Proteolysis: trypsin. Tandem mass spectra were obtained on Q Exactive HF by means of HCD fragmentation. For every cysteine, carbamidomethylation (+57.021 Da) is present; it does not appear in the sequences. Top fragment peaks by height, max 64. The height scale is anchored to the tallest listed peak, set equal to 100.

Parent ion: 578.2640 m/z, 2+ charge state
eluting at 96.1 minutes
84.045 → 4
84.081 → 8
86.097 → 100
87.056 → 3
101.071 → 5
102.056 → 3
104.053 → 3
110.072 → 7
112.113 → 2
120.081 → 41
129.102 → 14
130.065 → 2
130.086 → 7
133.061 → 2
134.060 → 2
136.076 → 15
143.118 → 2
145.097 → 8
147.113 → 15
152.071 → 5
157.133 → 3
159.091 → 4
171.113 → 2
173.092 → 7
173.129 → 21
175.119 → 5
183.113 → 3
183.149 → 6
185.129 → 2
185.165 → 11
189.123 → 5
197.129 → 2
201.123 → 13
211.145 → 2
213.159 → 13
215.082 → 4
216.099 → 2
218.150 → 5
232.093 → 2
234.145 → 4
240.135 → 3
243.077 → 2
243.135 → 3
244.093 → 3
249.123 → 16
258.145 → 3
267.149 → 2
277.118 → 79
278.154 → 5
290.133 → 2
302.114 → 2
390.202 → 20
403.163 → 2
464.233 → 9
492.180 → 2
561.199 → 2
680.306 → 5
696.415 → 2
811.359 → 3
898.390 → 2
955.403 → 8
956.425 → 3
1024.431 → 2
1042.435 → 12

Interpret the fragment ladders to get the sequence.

With a charge of 2+, the precursor at m/z 578.2640 amounts to 1154.513 Da as a neutral molecule.

The y ions, taken from the C-terminus, build up from water plus a proton (19.018):
y1 147.113: +128.095 = K
y2 278.154: +131.041 = M
y3 464.233: +186.079 = W
y5 680.306: +216.073 = a gap that may be D + T, or E + S (this step gives no order)
y6 811.359: +131.053 = M
y7 898.390: +87.031 = S
y8 955.403: +57.013 = G
y9 1042.435: +87.032 = S
Difference between MH+ and the last y ion: 113.09 = L/I

b ions in order from the N-terminus, measured from a proton (1.007):
b2 201.123: +200.116 = a gap that may be L/I + S, or T + V (this step gives no order)
b3 258.145: +57.022 = G

Reading, N- to C-terminus: LSGSM[216.073]WMK (unresolved stretches are given as masses). Any L could be I.

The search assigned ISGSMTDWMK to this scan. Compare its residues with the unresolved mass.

TD accounts for the 216.073 gap (calc. 216.075).
The whole peptide comes to 1154.510 Da, against 1154.513 measured.

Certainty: near certain
Assigned peaks:
84.081 → immonium K-17
86.097 → immonium L/I
104.053 → immonium M
129.102 → y1-18
130.086 → y1-17
147.113 → y1
159.091 → immonium W
173.129 → a2
183.113 → b2-18
201.123 → b2
232.093 → internal SGS
240.135 → b3-18
258.145 → b3
278.154 → y2
403.163 → internal TDW
464.233 → y3
680.306 → y5
811.359 → y6
898.390 → y7
955.403 → y8
1024.431 → y9-18
1042.435 → y9